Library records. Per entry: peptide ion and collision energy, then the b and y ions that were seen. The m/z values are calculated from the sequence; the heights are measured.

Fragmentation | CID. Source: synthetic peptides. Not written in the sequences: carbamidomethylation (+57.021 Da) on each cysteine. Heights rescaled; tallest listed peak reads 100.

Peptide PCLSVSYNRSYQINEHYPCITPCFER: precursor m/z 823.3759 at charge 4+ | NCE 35
258.091	13	b2
354.660	5	y5++
371.175	11	b3
458.207	3	b4
539.261	3	b9++
541.742	2	y8++
557.275	3	b5
590.268	57	y9++
611.261	2	y4
644.307	7	b6
650.304	95	b16+++
671.800	25	y10++
704.658	51	b17+++
708.313	31	y5
709.652	11	y16+++
728.338	7	b12++
737.009	3	b18+++
740.329	5	y11++
784.880	8	b13++
790.697	11	y18+++
804.850	3	y12++
807.371	2	b7
809.361	25	y6
828.711	2	y19+++
841.901	5	b14++
861.872	13	y13++
883.065	8	y20+++
906.423	23	b15++
912.076	43	y21+++
918.414	5	y14++
922.445	15	y7
945.099	23	y22+++
974.110	62	y23+++
974.952	72	b16++
982.443	3	y15++
1011.804	26	y24+++
1039.462	3	b25+++
1056.484	75	b17++
1065.148	52	y25+++
1082.476	7	y8
1107.491	3	y17++
1164.547	3	b10
1179.529	100	y9
1185.026	2	b19++
1185.541	2	y18++
1241.568	2	b20++
1242.563	2	y19++
1342.592	8	y10

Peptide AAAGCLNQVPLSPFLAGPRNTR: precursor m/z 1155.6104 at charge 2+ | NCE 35
544.255	12	b6
643.363	12	y5
658.298	18	b7
700.385	12	y6
713.402	29	y13++
762.936	29	y14++
771.422	18	y7
786.356	18	b8
826.965	35	y15++
884.506	29	y8
885.425	53	b9
940.529	35	y17++
1018.031	12	b20++
1020.544	18	y18++
1031.574	6	y9
1049.055	35	y19++
1068.555	41	b21++
1084.573	47	y20++
1095.562	24	b11
1120.092	18	y21++
1128.627	53	y10
1215.659	18	y11
1328.743	6	y12
1425.796	100	y13
1426.715	12	b14
1524.865	24	y14
1539.799	6	b15
1610.836	12	b16
1652.923	6	y15
1766.966	12	y16
1921.011	6	b19

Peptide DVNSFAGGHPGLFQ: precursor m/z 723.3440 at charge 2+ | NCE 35
215.103	2	b2
294.145	6	y2
329.146	6	b3
416.178	9	b4
464.250	1	y4
515.759	2	y10++
520.233	2	b11++
559.275	2	y11++
561.303	36	y5
563.246	13	b5
576.775	3	b12++
616.296	42	y12++
634.283	35	b6
650.309	20	b13++
665.831	8	y13++
691.305	16	b7
698.362	8	y6
748.326	3	b8
755.383	21	y7
812.405	95	y8
883.442	100	y9
885.385	42	b9
982.438	1	b10
1030.510	24	y10
1039.459	1	b11
1117.542	14	y11
1152.543	14	b12
1231.585	5	y12
1299.612	13	b13